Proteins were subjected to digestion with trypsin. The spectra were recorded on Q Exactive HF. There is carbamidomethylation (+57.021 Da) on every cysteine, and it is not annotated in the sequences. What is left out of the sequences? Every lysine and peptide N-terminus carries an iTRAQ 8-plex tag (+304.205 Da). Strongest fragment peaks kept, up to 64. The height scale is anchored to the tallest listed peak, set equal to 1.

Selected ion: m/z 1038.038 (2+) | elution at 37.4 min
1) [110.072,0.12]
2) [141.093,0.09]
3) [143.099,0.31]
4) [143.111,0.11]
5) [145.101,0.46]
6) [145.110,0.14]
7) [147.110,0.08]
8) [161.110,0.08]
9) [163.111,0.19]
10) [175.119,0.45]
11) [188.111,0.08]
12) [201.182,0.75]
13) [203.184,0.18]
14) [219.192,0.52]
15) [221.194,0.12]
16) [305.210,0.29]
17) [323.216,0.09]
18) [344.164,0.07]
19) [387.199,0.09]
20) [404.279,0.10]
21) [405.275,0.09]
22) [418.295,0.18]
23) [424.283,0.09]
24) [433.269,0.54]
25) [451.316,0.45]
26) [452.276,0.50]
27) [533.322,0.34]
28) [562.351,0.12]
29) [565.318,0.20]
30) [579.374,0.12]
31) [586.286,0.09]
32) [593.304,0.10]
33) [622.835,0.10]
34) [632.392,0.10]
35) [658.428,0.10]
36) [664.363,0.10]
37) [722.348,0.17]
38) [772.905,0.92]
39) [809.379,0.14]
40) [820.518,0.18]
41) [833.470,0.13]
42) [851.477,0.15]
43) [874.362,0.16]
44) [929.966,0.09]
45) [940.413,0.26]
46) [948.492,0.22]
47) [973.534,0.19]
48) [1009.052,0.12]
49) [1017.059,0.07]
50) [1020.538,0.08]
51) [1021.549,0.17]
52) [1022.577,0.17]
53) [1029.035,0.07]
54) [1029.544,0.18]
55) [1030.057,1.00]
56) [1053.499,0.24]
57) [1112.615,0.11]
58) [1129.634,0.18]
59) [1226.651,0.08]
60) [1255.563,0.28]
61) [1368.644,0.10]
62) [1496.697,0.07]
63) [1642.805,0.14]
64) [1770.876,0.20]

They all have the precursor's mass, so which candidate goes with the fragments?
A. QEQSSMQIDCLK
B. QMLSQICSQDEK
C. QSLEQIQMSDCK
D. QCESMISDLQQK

(D)
The matched b and y ions number 3 for A, 3 for B, 4 for C and 14 for D.

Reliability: firm
What each peak is:
- y1, 451.316
- y2, 579.374
- y4, 820.518
- y6, 1022.577
- y11, 1642.805
- b1, 433.269
- b2, 593.304
- b3, 722.348
- b4, 809.379
- b5, 940.413
- b6, 1053.499
- b8, 1255.563
- b9, 1368.644
- b10, 1496.697
- y2-NH3, 562.351
- a1, 405.275
- precursor-H2O^2, 1029.035
- tag ion, 305.210
Likely interfering peptide: IDVSNNRGEEVLATVR [z=2] - y1 175.119, b2 533.322, b3 632.392, y6 658.428, b5 833.470, y9 973.534, y10 1129.634